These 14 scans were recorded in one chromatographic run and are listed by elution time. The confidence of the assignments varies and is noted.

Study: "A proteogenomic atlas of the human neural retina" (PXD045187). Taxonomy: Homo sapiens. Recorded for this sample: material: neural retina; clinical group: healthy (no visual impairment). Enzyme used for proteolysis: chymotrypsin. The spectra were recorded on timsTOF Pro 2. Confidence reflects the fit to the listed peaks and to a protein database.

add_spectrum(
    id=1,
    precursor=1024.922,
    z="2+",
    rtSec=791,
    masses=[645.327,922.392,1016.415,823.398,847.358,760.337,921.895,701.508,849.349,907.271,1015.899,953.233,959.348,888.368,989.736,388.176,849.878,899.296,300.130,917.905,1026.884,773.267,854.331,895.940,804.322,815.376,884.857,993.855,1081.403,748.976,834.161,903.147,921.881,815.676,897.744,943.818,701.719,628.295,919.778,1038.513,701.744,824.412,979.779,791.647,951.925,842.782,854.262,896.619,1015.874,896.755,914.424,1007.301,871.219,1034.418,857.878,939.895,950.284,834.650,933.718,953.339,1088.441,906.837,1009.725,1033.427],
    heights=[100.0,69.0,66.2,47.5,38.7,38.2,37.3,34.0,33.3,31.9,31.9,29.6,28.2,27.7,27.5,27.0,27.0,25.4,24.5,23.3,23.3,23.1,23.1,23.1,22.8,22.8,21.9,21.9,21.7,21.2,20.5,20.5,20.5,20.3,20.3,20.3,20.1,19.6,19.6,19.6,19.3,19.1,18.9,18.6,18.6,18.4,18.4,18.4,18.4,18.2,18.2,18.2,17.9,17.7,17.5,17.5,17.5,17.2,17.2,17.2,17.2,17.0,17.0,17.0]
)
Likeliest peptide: GGGSEENKEEGGASDPAAAQGM
ID confidence: 70%
Alternatives: other, 30%
Assigned peaks: 628.295 y7-17, 645.327 y7, 760.337 y8, 847.358 y9, 849.349 b19-17^2, 857.878 b19^2, 888.368 b9, 921.895 b20^2, 922.392 b20^2 M+1, 1015.899 parent-18^2, 1016.415 parent-17^2

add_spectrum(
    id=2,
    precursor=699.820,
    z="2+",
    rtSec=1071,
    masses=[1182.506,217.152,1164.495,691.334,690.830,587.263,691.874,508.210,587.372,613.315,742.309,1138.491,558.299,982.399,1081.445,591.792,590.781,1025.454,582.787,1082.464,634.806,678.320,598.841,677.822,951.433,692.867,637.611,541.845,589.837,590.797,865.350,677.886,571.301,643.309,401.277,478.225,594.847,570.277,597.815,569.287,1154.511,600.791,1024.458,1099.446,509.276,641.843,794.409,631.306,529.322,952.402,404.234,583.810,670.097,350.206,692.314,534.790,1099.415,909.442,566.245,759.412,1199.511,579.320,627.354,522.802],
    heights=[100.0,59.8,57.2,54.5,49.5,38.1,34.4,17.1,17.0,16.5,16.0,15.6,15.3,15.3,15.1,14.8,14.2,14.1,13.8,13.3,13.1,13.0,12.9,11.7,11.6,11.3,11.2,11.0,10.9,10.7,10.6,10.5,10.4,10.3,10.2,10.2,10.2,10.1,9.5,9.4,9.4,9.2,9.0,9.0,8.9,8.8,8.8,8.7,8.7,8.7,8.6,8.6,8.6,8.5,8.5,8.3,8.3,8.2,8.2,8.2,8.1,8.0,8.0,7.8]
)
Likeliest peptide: ISVEEVHDDGTPT
ID confidence: 99%
Mods: none
Theoretical neutral mass: 1397.6311 Da
Cleavages seen: 8 of 12
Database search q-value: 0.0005
Assigned peaks: 558.299 b5, 590.781 y11-18^2, 631.306 b12-18^2, 690.830 parent-18^2, 691.334 parent-17^2, 742.309 y7, 794.409 b7, 909.442 b8, 952.402 y9-18, 1024.458 b9, 1081.445 b10, 1082.464 b10 M+1, 1099.446 y10, 1164.495 b11-18, 1182.506 b11

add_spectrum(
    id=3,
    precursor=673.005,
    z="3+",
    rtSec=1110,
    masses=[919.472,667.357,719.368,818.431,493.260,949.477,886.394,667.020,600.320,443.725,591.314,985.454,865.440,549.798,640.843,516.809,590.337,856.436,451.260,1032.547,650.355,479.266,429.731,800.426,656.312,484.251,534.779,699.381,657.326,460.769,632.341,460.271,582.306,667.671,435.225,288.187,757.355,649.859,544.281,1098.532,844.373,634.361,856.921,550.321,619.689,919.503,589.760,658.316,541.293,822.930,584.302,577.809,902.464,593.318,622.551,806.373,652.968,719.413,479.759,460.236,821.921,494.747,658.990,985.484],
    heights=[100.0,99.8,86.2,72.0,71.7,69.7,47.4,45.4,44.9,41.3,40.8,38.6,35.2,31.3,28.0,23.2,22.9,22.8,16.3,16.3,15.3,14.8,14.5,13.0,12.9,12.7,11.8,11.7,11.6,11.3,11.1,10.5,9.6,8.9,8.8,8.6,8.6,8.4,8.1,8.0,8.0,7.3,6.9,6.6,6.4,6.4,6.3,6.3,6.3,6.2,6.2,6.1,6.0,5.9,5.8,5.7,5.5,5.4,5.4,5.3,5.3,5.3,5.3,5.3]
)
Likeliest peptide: GTREPDTEVITVEKSSPAT
ID confidence: 99%
Mods: none
Theoretical neutral mass: 2016.0011 Da
Cleavages seen: 12 of 18
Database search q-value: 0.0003
Assigned peaks: 460.236 y9^2, 484.251 TREP internal, 541.293 b5, 549.798 b10^2, 590.337 y6, 591.314 b11-18^2, 600.320 b11^2, 640.843 b12-18^2, 649.859 b12^2, 656.312 b6, 667.020 parent-18^3, 667.357 parent-17^3, 719.368 y7, 757.355 b7, 800.426 y8-18, 818.431 y8, 821.921 b15^2, 856.436 b16-18^2, 856.921 b16-17^2, 865.440 b16^2, 886.394 b8, 902.464 y9-17, 919.472 y9, 949.477 b18^2, 985.454 b9, 1032.547 y10, 1098.532 b10

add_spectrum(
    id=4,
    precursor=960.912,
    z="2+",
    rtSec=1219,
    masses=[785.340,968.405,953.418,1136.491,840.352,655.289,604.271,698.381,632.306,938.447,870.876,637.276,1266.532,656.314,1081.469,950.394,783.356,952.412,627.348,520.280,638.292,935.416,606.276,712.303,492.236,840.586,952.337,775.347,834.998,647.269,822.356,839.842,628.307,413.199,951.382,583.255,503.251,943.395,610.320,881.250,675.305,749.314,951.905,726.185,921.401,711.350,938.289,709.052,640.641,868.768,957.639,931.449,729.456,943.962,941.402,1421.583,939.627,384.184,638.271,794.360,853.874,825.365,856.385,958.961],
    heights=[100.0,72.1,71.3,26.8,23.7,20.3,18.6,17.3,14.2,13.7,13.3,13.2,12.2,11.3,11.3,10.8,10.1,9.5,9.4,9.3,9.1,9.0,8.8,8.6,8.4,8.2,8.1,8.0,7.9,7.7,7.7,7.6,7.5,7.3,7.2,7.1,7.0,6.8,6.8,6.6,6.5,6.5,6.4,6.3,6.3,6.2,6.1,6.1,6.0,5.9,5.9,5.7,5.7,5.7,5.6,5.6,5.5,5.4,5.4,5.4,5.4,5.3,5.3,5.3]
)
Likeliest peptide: SSYPGYGQQPAPSSTSGSY
ID confidence: 90%
Mods: none
Theoretical neutral mass: 1919.8174 Da
Cleavages seen: 6 of 18
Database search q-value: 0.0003
Assigned peaks: 583.255 y6-18, 637.276 b6-18, 638.271 b6-18 M+1, 655.289 b6, 712.303 b7, 785.340 y8, 822.356 b8-18, 840.352 b8, 856.385 y9, 935.416 y10-18, 950.394 b9-18, 951.382 b9-17, 951.905 parent-18^2, 952.412 parent-17^2, 953.418 y10, 968.405 b9, 1081.469 y11, 1136.491 b11, 1266.532 y13

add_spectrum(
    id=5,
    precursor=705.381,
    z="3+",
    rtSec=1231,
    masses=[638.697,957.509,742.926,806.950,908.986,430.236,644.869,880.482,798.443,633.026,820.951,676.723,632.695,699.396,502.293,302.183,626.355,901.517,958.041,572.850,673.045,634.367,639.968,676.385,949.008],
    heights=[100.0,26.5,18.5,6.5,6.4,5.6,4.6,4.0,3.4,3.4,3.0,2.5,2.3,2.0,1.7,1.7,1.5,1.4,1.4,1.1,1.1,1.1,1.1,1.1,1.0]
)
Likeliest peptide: SLPGFQPVGSKDGAQKRAGTL
ID confidence: 90%
Mods: none
Theoretical neutral mass: 2113.1280 Da
Cleavages seen: 9 of 20
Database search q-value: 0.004
Assigned peaks: 572.850 y11^2, 644.869 y13^2, 676.385 y20^3, 676.723 y20^3 M+1, 699.396 parent-18^3, 742.926 y15^2, 798.443 y16-17^2, 806.950 y16^2, 880.482 y17^2, 901.517 y9, 908.986 y18^2, 949.008 y19-17^2, 957.509 y19^2

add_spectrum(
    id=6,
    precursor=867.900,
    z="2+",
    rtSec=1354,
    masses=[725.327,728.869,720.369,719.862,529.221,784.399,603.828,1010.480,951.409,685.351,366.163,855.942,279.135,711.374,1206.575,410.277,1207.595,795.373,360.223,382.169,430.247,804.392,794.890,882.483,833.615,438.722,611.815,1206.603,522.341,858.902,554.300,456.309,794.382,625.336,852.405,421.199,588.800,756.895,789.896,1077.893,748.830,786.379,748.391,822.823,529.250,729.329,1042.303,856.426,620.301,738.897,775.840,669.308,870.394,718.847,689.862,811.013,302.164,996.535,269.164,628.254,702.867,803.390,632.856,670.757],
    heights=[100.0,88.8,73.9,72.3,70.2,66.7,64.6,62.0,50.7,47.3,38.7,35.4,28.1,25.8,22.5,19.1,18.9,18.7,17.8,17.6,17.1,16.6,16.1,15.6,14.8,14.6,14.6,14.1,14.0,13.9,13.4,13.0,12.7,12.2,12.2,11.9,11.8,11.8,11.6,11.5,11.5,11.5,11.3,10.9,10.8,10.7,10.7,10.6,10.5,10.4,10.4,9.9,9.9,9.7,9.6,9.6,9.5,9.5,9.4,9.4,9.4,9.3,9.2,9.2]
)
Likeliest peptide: RGPVSGTEPEPVYSME
ID confidence: 99%
Mods: none
Theoretical neutral mass: 1733.7931 Da
Cleavages seen: 8 of 15
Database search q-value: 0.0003
Assigned peaks: 554.300 b6, 603.828 b12^2, 628.254 y5, 685.351 b13^2, 719.862 b14-18^2, 720.369 b14-17^2, 725.327 y6, 728.869 b14^2, 784.399 b8, 794.382 b15^2, 794.890 b15^2 M+1, 858.902 parent-18^2, 951.409 y8, 1010.480 b10, 1206.603 b12, 1207.595 b12 M+1

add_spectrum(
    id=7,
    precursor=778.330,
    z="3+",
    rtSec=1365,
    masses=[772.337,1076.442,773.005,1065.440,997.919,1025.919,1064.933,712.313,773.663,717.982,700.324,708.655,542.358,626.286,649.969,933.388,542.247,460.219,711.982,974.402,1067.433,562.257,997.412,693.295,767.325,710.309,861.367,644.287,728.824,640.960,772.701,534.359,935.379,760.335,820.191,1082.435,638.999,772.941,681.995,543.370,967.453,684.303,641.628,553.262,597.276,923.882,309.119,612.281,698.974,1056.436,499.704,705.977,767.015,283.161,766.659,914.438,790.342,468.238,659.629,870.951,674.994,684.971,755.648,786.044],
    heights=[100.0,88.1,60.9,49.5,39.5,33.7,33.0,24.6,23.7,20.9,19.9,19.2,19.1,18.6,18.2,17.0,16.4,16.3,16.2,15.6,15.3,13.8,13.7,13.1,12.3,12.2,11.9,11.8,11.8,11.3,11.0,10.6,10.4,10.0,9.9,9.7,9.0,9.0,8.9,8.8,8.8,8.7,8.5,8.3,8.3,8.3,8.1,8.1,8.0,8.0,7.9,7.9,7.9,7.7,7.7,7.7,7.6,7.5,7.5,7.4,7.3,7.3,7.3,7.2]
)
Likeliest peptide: GFPYREDEEGAFGEHGSQGTY
ID confidence: 90%
Mods: none
Theoretical neutral mass: 2331.9669 Da
Cleavages seen: 8 of 20
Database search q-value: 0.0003
Assigned peaks: 772.337 parent-18^3, 790.342 PYREDE internal, 861.367 b15^2, 933.388 b17^2, 935.379 y9, 997.412 b18^2, 1025.919 b19^2, 1056.436 y19-17^2, 1064.933 y19^2, 1065.440 y10-17, 1067.433 b20-18^2, 1076.442 b20^2, 1082.435 y10

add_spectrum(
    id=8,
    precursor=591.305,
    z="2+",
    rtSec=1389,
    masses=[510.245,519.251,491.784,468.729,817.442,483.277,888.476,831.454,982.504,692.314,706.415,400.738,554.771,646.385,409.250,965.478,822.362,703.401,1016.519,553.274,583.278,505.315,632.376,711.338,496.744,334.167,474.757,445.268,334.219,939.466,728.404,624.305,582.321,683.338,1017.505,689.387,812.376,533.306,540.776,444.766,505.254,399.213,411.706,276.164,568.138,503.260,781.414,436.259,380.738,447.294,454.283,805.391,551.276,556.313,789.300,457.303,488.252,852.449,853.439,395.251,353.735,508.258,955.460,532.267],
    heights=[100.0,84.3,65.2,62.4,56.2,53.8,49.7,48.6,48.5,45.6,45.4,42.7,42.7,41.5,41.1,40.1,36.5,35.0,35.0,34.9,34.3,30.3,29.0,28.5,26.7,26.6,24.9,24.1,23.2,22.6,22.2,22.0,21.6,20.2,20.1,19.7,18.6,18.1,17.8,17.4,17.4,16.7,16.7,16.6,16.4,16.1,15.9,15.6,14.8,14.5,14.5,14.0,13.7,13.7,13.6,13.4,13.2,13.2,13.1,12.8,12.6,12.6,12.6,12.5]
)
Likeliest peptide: AGAPVHLGQGQF
ID confidence: 99%
Mods: none
Theoretical neutral mass: 1180.5989 Da
Cleavages seen: 7 of 11
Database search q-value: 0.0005
Assigned peaks: 533.306 b6, 582.321 parent-18^2, 646.385 b7, 703.401 b8, 831.454 b9, 888.476 b10, 965.478 y9-17, 982.504 y9, 1016.519 b11, 1017.505 b11 M+1

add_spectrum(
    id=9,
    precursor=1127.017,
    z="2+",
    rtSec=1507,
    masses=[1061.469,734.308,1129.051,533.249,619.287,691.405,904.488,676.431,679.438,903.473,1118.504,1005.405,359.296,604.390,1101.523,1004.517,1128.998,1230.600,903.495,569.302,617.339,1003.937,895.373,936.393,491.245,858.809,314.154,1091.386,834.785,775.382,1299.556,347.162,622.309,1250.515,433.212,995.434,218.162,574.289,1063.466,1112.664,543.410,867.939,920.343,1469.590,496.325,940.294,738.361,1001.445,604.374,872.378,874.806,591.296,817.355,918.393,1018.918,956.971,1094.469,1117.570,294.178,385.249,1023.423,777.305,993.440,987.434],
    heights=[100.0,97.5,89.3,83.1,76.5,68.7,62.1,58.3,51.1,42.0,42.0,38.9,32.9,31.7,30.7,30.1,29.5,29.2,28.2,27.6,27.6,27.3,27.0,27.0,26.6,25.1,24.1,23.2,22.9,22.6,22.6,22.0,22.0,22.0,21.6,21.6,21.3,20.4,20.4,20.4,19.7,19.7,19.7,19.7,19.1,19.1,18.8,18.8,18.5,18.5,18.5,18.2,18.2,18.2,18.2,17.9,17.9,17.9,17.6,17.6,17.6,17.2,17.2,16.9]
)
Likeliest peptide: VFEDGADTTSPETPDSSASKVL
ID confidence: 90%
Mods: none
Theoretical neutral mass: 2252.0332 Da
Cleavages seen: 10 of 21
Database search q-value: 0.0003
Assigned peaks: 604.374 y6, 619.287 b6, 691.405 y7, 734.308 b7, 817.355 b8-18, 903.473 y9, 918.393 b9-18, 936.393 b9, 995.434 y20-17^2, 1003.937 y20^2, 1004.517 y10, 1005.405 b10-18, 1023.423 b10, 1061.469 b21^2, 1118.504 parent-17^2, 1230.600 y12

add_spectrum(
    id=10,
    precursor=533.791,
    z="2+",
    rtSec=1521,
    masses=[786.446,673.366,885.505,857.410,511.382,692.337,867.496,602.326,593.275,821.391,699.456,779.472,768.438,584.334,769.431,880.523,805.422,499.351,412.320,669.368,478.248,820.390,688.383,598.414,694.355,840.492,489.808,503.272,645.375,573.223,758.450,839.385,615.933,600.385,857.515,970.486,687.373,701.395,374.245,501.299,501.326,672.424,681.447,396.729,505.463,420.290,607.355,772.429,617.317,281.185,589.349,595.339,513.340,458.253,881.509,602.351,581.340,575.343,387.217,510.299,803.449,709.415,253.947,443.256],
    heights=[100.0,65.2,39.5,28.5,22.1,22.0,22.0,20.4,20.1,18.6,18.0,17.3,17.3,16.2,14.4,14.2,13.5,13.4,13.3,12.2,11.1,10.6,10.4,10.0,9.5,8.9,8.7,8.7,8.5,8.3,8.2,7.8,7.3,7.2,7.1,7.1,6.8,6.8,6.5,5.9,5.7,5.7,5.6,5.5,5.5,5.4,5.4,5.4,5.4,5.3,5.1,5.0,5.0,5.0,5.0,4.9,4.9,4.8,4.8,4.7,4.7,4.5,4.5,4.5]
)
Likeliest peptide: DATSKVALVY
ID confidence: 99%
Mods: none
Theoretical neutral mass: 1065.5706 Da
Cleavages seen: 6 of 9
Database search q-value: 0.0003
Assigned peaks: 443.256 b9^2, 602.326 b6, 673.366 b7, 758.450 a8, 768.438 b8-18, 769.431 b8-17, 779.472 y7, 786.446 b8, 857.515 a9, 867.496 b9-18, 880.523 y8, 885.505 b9

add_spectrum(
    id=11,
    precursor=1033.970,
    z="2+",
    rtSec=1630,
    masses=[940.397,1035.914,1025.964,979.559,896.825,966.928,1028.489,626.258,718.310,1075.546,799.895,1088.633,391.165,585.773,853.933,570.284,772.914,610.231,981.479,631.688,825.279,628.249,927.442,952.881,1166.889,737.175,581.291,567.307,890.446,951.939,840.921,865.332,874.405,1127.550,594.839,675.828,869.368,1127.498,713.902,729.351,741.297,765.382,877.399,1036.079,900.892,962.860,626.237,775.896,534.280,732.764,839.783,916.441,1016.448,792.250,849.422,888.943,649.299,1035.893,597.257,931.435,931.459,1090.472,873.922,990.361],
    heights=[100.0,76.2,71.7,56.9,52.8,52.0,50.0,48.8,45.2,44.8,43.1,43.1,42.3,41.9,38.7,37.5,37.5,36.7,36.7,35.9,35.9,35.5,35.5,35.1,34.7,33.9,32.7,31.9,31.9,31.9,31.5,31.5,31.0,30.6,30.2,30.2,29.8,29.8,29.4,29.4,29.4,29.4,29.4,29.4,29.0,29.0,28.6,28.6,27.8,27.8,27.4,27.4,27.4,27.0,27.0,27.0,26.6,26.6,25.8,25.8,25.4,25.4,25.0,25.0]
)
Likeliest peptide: AGRIGSSNMGPVGSGISGGMGSM
ID confidence: 60%
Alternatives: other, 40%
Assigned peaks: 626.237 y7, 865.332 y10-18, 874.405 b9, 931.435 b10, 940.397 y11, 1028.489 b11, 1127.550 b12

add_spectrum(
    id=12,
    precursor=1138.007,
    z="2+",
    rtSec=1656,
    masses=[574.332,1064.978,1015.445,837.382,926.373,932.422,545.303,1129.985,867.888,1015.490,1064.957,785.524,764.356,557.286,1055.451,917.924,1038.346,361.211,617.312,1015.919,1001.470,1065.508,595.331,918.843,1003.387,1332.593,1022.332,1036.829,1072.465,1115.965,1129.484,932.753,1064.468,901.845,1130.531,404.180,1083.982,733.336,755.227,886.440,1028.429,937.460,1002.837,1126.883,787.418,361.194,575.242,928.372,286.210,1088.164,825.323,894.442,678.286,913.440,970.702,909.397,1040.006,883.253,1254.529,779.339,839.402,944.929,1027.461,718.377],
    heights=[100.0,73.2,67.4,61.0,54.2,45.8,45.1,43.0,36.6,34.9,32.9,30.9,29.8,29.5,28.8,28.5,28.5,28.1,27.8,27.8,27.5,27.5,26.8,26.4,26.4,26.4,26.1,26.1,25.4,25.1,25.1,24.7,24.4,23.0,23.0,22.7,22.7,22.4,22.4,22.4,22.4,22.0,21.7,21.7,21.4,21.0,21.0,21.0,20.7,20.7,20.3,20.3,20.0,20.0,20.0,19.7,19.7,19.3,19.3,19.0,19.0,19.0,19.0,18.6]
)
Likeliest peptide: GMDKIYEGQVEVTGDEYNVE
ID confidence: 60%
Alternatives: other, 40%
Assigned peaks: 825.323 y7, 837.382 b7, 867.888 b16-17^2, 926.373 y8, 1055.451 b19-18^2, 1064.468 b19^2, 1064.957 b19^2 M+1, 1129.484 parent-17^2, 1129.985 parent-17^2 M+1, 1332.593 b12-17

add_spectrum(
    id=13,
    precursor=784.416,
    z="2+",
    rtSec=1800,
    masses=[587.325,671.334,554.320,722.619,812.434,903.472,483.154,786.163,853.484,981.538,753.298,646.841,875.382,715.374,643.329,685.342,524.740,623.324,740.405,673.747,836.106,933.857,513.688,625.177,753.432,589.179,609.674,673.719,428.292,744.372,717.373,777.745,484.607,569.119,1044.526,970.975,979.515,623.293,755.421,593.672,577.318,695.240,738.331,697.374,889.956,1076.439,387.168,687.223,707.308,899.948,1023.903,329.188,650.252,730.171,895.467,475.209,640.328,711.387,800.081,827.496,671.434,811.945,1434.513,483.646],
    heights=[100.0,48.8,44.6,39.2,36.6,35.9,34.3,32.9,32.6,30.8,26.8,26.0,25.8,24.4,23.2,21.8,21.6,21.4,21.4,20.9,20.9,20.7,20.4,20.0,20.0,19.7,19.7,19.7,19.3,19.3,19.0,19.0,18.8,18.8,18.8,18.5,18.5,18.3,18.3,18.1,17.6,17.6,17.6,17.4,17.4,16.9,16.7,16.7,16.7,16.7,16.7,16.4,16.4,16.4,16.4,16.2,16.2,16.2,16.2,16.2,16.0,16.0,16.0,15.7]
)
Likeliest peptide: AVPSAGASVIQPSSSPL
ID confidence: 60%
Alternatives: other, 40%
Assigned peaks: 554.320 b7, 587.325 y6, 623.324 b8-18, 697.374 y7-18, 715.374 y7, 740.405 b9, 853.484 b10, 981.538 b11

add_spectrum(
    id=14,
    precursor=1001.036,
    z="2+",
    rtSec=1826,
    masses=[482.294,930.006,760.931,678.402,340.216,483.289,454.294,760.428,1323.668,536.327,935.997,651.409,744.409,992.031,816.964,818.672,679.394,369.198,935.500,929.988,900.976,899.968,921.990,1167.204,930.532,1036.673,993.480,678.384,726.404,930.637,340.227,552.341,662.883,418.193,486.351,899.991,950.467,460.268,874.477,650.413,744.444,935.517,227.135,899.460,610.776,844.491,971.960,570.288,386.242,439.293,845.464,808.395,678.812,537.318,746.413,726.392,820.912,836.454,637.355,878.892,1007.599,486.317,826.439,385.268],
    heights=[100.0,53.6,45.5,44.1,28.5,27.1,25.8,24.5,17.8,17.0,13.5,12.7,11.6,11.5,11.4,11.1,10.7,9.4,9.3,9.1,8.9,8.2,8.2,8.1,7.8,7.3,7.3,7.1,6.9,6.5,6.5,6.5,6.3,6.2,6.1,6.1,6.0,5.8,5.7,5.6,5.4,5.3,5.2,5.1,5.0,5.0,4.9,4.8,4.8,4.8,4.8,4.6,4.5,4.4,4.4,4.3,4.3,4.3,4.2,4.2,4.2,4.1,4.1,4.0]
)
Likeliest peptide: AAPELPVPTGGPAVGAREQAL
ID confidence: 85%
Alternatives: other, 15%
Mods: none
Theoretical neutral mass: 2000.0691 Da
Cleavages seen: 7 of 20
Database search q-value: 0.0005
Assigned peaks: 678.384 b7, 726.392 y7-18, 744.409 y7, 760.428 y16^2, 816.964 y17^2, 826.439 y8-17, 899.968 b19^2, 930.006 y19^2, 935.500 b20^2, 935.997 b20^2 M+1, 992.031 parent-18^2, 1323.668 y14